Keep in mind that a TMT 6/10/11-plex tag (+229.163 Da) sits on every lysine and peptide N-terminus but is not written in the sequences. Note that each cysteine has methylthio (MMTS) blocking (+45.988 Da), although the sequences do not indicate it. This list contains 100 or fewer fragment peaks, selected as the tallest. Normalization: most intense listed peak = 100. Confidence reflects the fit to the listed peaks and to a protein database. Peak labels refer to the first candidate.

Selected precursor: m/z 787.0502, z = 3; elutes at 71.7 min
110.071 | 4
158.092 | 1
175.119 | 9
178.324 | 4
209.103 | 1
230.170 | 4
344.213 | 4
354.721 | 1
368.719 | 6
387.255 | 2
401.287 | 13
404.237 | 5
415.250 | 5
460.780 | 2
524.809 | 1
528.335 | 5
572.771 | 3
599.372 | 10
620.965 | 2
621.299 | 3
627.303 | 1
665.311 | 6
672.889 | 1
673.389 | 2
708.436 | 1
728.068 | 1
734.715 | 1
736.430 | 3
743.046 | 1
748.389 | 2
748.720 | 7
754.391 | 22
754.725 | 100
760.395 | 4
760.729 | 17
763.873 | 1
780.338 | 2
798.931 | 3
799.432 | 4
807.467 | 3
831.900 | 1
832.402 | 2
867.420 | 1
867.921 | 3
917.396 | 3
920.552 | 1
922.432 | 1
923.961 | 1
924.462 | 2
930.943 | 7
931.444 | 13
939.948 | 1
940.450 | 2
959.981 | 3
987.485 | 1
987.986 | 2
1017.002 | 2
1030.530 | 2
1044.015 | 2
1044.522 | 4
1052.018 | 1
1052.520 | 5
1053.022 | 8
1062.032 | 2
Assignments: H immonium (110.071), y1-17 (158.092), y1 (175.119), whole tag (230.170), b1 (344.213), b5^2+ (368.719), a2 (387.255), y3 (401.287), b6^2+ (404.237), b2 (415.250), b7^2+ (460.780), b8^2+ (524.809), b3 (528.335), y9^2+ (572.771), b4 (599.372), y5 (665.311), b11-98^2+ (672.889), b11-98^2+ 13C (673.389), a5 (708.436), b5 (736.430), precursor-98^3+ (754.391), y6 (780.338), b13-98^2+ (798.931), b13-98^2+ 13C (799.432), b6 (807.467), y14-98^2+ (831.900), y14-98^2+ 13C (832.402), y15-98^2+ (867.420), y7 (917.396), b7 (920.552), y16-98^2+ (923.961), y16-98^2+ 13C (924.462), b15-98^2+ (930.943), b15-98^2+ 13C (931.444), b16-98^2+ (987.485), b16-98^2+ 13C (987.986)
Best candidate: NALAHALQS[Phospho]ARHDCDLLR, 99%
Elemental formula: C92[13C]4H161N31[15N]O31PS2 | Calculated mass: 2358.1289 Da | Precursor mass error: -0.1 ppm | Share of listed intensity explained: 46% | Bond coverage: 14 of 17 | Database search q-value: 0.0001 | Neutral mass: 2358.129 Da | Order not fixed by the main ion series: A10-R11, C14-D15

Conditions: organism=Mus musculus. Proteins were cut into peptides with trypsin. Instrument used: Orbitrap Fusion Lumos.